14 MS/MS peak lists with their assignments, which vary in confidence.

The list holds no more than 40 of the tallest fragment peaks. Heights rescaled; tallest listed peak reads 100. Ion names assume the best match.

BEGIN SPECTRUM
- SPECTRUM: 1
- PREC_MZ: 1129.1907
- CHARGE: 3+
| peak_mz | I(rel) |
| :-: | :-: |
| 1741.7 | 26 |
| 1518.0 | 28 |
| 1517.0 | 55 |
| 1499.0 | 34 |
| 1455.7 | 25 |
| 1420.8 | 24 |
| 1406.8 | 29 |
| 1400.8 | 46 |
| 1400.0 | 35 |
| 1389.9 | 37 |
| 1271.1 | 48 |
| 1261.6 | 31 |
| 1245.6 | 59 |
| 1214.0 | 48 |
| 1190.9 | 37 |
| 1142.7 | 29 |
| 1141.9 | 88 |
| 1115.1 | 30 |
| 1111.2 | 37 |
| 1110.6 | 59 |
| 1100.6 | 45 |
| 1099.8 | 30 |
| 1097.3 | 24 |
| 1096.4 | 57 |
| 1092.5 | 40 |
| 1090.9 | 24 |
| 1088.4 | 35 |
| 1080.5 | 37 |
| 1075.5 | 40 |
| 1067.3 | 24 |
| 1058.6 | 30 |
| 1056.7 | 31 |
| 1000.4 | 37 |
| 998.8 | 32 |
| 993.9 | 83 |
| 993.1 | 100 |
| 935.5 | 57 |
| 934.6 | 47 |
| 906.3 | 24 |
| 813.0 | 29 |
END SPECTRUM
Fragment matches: 1141.9 (y11); 1400.0 (y13 +EE); 1499.0 (y14 +V); 1517.0 (b14); 993.1 (b19^2+); 934.6 (y18^2+ or b18-18^2+); 1142.7 (y11 M+1); 1518.0 (b14 M+1)
Candidate peptides:
#1 EPGVETVQTTSEEEPSANVEEPAEVEASDPVK as its M+2 isotope [low]

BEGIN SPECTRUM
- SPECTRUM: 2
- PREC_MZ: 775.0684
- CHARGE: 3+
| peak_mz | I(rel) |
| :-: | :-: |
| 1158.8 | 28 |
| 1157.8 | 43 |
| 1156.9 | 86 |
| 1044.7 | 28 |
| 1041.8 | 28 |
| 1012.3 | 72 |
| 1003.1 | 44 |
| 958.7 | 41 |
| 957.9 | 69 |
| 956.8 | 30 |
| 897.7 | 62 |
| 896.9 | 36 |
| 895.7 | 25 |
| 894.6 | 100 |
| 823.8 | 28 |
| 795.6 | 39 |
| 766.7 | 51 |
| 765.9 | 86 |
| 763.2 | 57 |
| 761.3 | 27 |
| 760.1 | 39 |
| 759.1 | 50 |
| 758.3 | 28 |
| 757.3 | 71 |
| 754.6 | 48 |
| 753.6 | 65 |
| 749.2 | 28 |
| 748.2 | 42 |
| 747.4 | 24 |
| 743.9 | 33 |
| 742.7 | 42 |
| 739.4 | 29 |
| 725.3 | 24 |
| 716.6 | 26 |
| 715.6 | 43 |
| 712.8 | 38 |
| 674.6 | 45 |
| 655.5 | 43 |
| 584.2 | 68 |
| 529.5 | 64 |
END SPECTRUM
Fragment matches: 529.5 (y4); 715.6 (y6 +AD); 956.8 (y9 +GLA); 584.2 (y11^2+ +PL); 894.6 (b8); 1041.8 (b9 +F); 712.8 (b13^2+); 716.6 (y6 M+1); 895.7 (b8 M+1)
Candidate peptides:
#1 RLYPGGSYFDPLGLAADPERK as its M+1 isotope [moderate]

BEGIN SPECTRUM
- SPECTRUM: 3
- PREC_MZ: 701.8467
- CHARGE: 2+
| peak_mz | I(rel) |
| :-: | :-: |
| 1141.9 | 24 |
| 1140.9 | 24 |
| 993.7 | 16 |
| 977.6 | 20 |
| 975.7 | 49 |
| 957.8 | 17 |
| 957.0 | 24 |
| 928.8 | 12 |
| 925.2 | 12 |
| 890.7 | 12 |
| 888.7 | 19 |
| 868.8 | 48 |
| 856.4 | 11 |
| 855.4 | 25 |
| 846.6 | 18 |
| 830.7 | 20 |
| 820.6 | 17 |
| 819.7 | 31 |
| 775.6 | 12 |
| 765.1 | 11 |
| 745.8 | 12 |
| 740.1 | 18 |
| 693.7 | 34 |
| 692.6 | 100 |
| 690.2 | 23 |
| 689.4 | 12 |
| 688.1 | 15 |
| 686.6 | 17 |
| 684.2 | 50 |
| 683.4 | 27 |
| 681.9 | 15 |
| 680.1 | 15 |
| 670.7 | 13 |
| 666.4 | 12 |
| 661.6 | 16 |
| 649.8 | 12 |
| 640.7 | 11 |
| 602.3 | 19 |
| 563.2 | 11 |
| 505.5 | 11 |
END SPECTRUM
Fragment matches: 505.5 (y5); 661.6 (y7 +GV); 775.6 (y8 +N); 846.6 (y9 +A); 993.7 (y10 +F); 1140.9 (y11 +F); 692.6 (parent-18^2+)
Candidate peptides:
#1 NM(+15.99)FFANGVSLSAK as its M+1 isotope [very high]

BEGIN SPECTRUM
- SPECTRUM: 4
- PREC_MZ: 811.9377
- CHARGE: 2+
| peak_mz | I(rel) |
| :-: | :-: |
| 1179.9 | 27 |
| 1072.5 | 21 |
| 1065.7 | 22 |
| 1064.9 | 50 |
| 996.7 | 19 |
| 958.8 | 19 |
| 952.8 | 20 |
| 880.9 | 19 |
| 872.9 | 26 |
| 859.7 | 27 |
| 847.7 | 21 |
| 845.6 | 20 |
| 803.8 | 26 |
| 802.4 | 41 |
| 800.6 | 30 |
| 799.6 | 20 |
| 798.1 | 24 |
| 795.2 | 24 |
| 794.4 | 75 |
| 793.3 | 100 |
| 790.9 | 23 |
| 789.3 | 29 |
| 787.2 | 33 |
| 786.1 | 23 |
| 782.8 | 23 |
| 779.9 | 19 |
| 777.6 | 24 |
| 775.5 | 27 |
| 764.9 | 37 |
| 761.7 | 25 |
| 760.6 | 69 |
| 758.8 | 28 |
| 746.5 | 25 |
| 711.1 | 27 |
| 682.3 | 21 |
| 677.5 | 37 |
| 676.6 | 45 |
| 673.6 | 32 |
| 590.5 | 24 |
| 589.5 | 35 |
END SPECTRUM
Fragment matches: 673.6 (y6); 760.6 (y7 +S); 859.7 (y8 +V); 958.8 (y9 +V); 746.5 (b7-18); 845.6 (b8-18); 761.7 (y7 M+1)
Candidate peptides:
#1 TYLSEAVVSN(+0.98)GQLLK [low]

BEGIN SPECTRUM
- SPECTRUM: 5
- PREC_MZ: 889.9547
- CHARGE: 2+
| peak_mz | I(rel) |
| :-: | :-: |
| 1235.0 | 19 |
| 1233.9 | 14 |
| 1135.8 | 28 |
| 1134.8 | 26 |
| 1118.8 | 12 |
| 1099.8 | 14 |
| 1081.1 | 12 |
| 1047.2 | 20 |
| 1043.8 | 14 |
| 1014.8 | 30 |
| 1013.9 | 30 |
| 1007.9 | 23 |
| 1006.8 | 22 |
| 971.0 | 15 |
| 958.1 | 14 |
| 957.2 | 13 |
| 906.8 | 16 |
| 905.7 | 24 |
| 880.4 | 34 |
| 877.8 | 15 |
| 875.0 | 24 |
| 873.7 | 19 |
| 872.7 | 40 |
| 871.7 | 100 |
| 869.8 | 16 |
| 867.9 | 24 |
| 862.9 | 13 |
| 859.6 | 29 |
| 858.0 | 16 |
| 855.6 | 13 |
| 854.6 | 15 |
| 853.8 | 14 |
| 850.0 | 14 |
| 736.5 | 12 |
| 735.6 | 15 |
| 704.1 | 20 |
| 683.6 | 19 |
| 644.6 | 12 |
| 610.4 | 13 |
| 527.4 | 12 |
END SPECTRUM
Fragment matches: 735.6 (y7); 905.7 (y9 +GL); 1006.8 (y10 +T); 1134.8 (y11 +Q); 1233.9 (y12 +V); 644.6 (b7); 1043.8 (b11); 527.4 (b6-18); 880.4 (parent-18^2+); 906.8 (y9 M+1)
Candidate peptides:
#1 SGLTDAVQTGLGEIMGTK as its M+1 isotope [moderate]

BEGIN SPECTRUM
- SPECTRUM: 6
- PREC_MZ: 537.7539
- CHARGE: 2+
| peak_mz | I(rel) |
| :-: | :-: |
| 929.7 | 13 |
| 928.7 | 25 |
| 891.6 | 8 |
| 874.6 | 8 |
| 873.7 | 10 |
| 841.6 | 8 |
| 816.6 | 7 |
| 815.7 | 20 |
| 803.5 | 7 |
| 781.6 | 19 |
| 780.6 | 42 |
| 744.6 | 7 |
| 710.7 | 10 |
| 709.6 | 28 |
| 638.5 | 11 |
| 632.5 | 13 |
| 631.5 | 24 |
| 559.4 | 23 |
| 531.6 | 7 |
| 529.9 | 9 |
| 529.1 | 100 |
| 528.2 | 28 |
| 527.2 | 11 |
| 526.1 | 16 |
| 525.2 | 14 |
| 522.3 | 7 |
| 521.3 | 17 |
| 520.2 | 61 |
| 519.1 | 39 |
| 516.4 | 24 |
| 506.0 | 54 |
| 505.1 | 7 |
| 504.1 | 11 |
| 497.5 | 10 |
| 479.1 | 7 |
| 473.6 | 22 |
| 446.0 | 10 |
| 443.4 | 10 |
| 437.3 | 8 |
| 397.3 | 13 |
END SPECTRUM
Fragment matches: 397.3 (y3 +YSK); 638.5 (y5 +LQ); 709.6 (y6 +A); 780.6 (y7 +A); 437.3 (b4); 841.6 (b7 +LQY); 928.7 (b8 +S); 529.1 (parent-18^2+); 710.7 (y6 M+1); 781.6 (y7 M+1); 929.7 (b8 M+1)
Candidate peptides:
#1 M(+31.99)MAALQYSK [low]
#2 MM(+31.99)AALQYSK [low]

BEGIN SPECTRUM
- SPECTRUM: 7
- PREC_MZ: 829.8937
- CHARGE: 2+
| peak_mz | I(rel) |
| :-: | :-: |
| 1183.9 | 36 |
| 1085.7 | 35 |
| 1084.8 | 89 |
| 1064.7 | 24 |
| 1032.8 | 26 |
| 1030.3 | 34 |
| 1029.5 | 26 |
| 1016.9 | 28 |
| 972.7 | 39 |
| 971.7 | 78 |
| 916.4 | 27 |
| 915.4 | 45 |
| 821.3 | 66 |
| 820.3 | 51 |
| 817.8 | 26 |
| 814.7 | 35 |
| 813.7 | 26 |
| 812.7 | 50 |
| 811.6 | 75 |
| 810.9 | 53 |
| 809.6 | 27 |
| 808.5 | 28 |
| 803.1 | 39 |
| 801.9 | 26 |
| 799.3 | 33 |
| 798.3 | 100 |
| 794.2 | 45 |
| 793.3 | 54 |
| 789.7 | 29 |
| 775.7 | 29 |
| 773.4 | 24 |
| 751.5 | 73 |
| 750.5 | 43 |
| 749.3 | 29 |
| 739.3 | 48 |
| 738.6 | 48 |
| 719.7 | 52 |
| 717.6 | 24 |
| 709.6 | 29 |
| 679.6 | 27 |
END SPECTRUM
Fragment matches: none made
Candidate peptides: no confident match

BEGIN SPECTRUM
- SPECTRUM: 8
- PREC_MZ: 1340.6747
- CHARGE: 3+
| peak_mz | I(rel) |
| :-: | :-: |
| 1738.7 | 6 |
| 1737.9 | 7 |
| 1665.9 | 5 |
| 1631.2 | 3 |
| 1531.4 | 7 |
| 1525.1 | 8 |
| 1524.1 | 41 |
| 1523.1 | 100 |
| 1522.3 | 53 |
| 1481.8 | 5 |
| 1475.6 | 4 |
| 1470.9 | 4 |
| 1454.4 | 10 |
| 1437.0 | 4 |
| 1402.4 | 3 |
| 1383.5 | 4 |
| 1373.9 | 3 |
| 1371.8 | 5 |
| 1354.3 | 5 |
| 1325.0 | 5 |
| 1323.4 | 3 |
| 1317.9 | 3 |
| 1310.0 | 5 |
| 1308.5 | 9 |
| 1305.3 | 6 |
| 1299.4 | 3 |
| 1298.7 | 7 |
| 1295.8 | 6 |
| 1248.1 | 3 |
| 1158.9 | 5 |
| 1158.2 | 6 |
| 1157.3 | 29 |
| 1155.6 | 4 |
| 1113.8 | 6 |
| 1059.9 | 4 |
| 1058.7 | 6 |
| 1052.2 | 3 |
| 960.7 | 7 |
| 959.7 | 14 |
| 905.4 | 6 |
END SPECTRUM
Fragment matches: 959.7 (y9); 1058.7 (y10 +V); 1371.8 (y13 +LEA); 1470.9 (y14 +V); 1454.4 (y27^2+); 1113.8 (b10); 1531.4 (b28^2+); 1522.3 (b28-18^2+); 960.7 (y9 M+1); 1059.9 (y10 M+1)
Candidate peptides:
#1 FDLAVPVEELPQSGNEEVQEPQ(+0.98)LVLEAVPEASEEAVK [very low]
#2 FDLAVPVEELPQSGN(+0.98)EEVQEPQLVLEAVPEASEEAVK [very low]
#3 FDLAVPVEELPQSGNEEVQ(+0.98)EPQLVLEAVPEASEEAVK [very low]
#4 FDLAVPVEELPQSGNEEVQEPQLVLEAVPEASEEAVK as its M+1 isotope [very low]

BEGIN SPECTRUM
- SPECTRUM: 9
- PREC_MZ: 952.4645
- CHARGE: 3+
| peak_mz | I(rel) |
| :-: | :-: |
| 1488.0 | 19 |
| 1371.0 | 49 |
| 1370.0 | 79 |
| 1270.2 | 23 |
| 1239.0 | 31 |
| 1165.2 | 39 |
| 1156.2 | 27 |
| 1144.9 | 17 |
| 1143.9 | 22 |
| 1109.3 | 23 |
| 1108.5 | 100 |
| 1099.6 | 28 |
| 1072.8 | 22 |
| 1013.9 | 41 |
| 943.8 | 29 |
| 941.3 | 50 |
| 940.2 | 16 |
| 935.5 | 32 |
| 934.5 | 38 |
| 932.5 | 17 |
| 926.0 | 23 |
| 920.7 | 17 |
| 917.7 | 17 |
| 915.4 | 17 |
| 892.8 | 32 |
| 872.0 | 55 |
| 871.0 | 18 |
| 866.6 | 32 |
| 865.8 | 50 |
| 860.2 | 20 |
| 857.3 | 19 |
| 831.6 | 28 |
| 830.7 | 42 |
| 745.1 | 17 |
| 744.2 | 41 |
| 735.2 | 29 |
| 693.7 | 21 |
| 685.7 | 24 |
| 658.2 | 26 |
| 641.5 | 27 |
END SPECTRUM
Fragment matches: 830.7 (y8); 943.8 (y9 +L); 1072.8 (y10 +E); 1143.9 (y11 +A); 1370.0 (y13 +PE); 685.7 (y13^2+); 1108.5 (y20^2+); 641.5 (b5); 658.2 (b10^2+); 693.7 (b11^2+ +A); 744.2 (b12^2+ +T); 857.3 (b14^2+ +PE); 892.8 (b15^2+ +A); 1013.9 (b17^2+ +EL); 735.2 (b12-18^2+); 831.6 (y8 M+1); 1144.9 (y11 M+1); 1371.0 (y13 M+1)
Candidate peptides:
#1 NEHFIPYFHEATPEAELGNLNIGSR [high]

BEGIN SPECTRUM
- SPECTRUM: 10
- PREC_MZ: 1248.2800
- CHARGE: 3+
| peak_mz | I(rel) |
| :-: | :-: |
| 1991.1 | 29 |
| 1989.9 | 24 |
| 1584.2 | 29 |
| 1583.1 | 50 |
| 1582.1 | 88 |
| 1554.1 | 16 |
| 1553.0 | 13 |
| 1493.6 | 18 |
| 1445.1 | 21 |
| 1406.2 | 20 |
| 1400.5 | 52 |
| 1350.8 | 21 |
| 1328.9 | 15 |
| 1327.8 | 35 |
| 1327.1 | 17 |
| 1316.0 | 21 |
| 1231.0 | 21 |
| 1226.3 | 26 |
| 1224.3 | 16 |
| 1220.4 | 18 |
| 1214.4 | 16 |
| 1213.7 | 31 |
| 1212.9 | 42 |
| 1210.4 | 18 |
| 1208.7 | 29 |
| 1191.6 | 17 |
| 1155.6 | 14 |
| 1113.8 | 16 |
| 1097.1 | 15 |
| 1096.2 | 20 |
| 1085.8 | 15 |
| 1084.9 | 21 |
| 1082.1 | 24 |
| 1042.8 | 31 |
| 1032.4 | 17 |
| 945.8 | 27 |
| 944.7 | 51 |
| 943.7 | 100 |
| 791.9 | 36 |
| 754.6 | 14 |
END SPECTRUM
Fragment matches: 943.7 (y9); 1042.8 (y10 +V); 1113.8 (y11 +A); 1582.1 (y15); 1212.9 (b11); 1327.8 (b12 +D); 1553.0 (b14 +PQ); 1350.8 (b25^2+); 1400.5 (b26^2+ +V); 944.7 (y9 M+1); 1213.7 (b11 M+1); 1328.9 (b12 M+1); 1554.1 (b14 M+1); 1583.1 (y15 M+1)
Candidate peptides:
#1 ELPESGNEEVQDPQPVLEAVPELEAVPEAAEEAVK as its M+1 isotope [high]

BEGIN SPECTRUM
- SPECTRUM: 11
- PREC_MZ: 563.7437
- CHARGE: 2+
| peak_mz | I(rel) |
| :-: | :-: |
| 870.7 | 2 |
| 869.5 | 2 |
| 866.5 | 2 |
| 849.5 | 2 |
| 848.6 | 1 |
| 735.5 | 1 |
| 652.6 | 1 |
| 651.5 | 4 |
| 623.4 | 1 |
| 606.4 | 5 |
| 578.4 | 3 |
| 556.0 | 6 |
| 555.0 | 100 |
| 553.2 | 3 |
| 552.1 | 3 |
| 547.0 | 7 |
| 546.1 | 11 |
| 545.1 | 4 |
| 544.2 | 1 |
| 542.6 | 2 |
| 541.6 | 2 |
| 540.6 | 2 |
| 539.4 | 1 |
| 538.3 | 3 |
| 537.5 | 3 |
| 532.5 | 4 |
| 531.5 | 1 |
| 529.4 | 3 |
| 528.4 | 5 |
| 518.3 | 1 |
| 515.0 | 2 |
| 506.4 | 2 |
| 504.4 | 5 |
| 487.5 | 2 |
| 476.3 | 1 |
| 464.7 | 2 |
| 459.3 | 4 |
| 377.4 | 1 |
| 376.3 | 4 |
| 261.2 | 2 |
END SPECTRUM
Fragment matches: 261.2 (y2 +NK); 376.3 (y3 +D); 504.4 (y4 +Q); 651.5 (y5 +F); 459.3 (b3-17); 606.4 (b4-17); 849.5 (b6-17); 555.0 (parent-18^2+); 377.4 (y3 M+1); 652.6 (y5 M+1)
Candidate peptides:
#1 QEW(+31.99)FQDNK [high]

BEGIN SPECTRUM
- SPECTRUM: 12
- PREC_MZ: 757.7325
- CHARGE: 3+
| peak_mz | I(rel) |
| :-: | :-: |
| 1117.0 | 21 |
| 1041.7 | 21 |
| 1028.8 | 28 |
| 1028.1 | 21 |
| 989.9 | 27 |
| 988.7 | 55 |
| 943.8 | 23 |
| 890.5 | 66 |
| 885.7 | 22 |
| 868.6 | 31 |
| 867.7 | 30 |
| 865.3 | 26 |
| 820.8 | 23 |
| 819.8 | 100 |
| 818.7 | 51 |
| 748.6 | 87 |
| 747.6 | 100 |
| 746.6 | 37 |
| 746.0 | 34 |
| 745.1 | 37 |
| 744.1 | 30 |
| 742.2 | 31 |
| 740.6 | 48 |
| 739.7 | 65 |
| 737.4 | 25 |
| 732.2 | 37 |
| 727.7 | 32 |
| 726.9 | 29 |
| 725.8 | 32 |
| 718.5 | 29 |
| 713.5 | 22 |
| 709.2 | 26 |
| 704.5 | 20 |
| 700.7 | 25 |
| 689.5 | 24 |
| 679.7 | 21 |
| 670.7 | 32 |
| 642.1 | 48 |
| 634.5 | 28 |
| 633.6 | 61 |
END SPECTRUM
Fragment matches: 633.6 (y5); 747.6 (y6 +N); 818.7 (y7 +A); 988.7 (y9 +GL); 1117.0 (y10 +Q); 679.7 (y12^2+ +QI); 1028.1 (y19^2+); 1041.7 (b10); 642.1 (b12^2+ +IQ); 670.7 (b13^2+ +G); 819.8 (b16^2+ +LAN); 634.5 (y5 M+1); 989.9 (y9 M+1)
Candidate peptides:
#1 SKPSPSDDVQIQGLANPTLFR as its M+1 isotope [very high]

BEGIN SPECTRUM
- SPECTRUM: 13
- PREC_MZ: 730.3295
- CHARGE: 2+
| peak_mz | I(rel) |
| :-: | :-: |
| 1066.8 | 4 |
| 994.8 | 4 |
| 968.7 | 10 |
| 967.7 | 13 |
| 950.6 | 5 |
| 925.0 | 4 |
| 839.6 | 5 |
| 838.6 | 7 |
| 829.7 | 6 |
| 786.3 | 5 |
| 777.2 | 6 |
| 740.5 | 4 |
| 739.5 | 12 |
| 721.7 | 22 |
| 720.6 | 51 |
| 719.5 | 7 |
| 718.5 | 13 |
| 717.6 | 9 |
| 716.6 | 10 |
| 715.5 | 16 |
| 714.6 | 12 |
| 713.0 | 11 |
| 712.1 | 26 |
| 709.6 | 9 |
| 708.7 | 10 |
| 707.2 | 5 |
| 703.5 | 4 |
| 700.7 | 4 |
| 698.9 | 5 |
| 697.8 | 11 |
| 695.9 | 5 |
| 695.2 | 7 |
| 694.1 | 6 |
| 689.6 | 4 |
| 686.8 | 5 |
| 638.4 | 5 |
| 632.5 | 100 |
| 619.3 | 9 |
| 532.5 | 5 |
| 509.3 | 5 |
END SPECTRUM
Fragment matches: 509.3 (y5); 638.4 (y6 +E); 739.5 (y7 +T); 838.6 (y8 +V); 967.7 (y9 +E); 1066.8 (y10 +V); 740.5 (y7 M+1); 839.6 (y8 M+1); 968.7 (y9 M+1)
Candidate peptides:
#1 YGGDVEVTEGYGGR as its M+1 isotope [moderate]

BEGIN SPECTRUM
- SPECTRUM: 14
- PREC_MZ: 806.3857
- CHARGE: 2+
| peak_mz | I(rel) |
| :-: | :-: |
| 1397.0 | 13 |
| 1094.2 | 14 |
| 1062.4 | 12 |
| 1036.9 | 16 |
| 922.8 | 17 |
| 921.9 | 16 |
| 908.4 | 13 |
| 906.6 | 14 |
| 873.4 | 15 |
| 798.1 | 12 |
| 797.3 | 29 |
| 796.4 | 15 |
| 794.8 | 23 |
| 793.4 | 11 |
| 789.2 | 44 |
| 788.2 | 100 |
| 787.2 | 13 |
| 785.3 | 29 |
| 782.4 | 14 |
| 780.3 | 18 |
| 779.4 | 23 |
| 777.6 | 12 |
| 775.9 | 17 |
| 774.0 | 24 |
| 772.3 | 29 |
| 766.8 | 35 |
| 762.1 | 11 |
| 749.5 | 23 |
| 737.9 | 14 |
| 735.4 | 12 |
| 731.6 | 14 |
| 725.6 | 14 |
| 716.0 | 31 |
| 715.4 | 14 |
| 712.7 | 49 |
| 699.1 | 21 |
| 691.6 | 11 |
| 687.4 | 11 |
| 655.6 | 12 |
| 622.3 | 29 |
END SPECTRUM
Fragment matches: none made
Candidate peptides: unknown

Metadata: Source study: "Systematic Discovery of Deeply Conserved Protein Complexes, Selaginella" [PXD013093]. The sample material stems from Selaginella moellendorffii. Cleaved with trypsin. Acquired on Orbitrap Fusion Lumos. Fragment tolerance: 0.5 m/z.